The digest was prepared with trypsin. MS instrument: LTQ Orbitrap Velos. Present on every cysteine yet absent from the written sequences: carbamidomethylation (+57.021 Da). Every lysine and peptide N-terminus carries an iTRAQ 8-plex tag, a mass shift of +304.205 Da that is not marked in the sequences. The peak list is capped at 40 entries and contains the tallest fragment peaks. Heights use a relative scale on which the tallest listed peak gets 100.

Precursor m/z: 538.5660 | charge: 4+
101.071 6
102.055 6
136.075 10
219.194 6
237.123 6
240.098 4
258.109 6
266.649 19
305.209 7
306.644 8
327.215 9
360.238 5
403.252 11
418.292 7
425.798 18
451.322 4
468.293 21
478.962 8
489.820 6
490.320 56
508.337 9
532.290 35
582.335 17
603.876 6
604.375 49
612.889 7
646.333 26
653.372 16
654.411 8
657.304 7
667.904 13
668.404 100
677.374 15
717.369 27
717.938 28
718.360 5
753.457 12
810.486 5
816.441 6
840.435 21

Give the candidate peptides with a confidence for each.
LKEVEQVANPIM(+15.99)R
Confidence in the match: 99%

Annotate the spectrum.
y4 (532.290) | y4²⁺ (266.649) | y5 (646.333) | y6 (717.369) | y7 (816.441) | b1 (418.292) | b2²⁺ (425.798) | b3²⁺ (490.320) | b5²⁺ (604.375) | b6²⁺ (668.404) | b7²⁺ (717.938) | b8²⁺ (753.457) | b9²⁺ (810.486) | y4-CH4SO (468.293) | y5-CH4SO (582.335) | y6-CH4SO (653.372) | EQ-H2O internal (240.098) | EQ internal (258.109) | imm Q (101.071) | imm E (102.055) | whole tag (305.209)

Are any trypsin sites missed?
Yes, 1: after K2.

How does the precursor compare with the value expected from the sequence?
Theoretical m/z = 538.5658, thus error = +0.3 ppm.